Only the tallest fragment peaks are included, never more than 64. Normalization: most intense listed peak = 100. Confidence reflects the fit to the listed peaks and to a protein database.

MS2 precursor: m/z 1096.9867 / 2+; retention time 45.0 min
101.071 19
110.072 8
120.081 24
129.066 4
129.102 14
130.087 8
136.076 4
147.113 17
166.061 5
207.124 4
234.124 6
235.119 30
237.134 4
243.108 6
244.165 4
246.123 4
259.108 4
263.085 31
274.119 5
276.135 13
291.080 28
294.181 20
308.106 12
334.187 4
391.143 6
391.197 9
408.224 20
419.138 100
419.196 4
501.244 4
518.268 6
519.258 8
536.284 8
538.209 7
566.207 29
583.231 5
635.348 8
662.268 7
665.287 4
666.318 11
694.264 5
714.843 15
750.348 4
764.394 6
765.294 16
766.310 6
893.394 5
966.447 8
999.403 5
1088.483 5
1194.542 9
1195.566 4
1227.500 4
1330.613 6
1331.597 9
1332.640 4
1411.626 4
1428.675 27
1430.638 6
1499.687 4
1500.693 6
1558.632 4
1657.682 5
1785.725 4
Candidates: {"C(pyrocam)FQFQAPHVESDEVQNFK": "likely"}
Precursor neutral mass: 2191.959 Da
Identified fragments: imm(Q) 101.071, imm(H) 110.072, imm(F) 120.081, y1-H2O 129.102, y1-NH3 130.087, y1 147.113, int(PH-CO) 207.124, int(PH) 235.119, int(HV) 237.134, int(QN) 243.108, a2 263.085, int(FQ) 276.135, b2 291.080, y2 294.181, int(PHV) 334.187, a3 391.143, y3-NH3 391.197, y3 408.224, b3 419.138, y4-H2O 518.268, y4-NH3 519.258, y4 536.284, a4 538.209, b4 566.207, y5 635.348, int(PHVESD) 665.287, y11^2 666.318, b5 694.264, y12^2 714.843, y13^2 750.348, y6 764.394, b6 765.294, b15^2 893.394, y8 966.447, b8 999.403, precursor-NH3^2 1088.483, y10 1194.542, y11 1331.597, y12-NH3 1411.626, y12 1428.675, y13 1499.687, y13 iso1 1500.693, b13 1558.632, b14 1657.682, b15 1785.725

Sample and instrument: Sample from Salmo salar. Serum diluted in Tris/SDS buffer, reduced with DTT, FASP clean-up, iodoacetamide alkylation, trypsin digestion, C18 StageTip desalting; 60 min C18 nanoLC gradient, Q Exactive data-dependent top-12 HCD, label-free. Sample conditions: material: blood serum. Digestion protease: trypsin. The peptide ions were fragmented by HCD; the mass spectrometer was Q Exactive.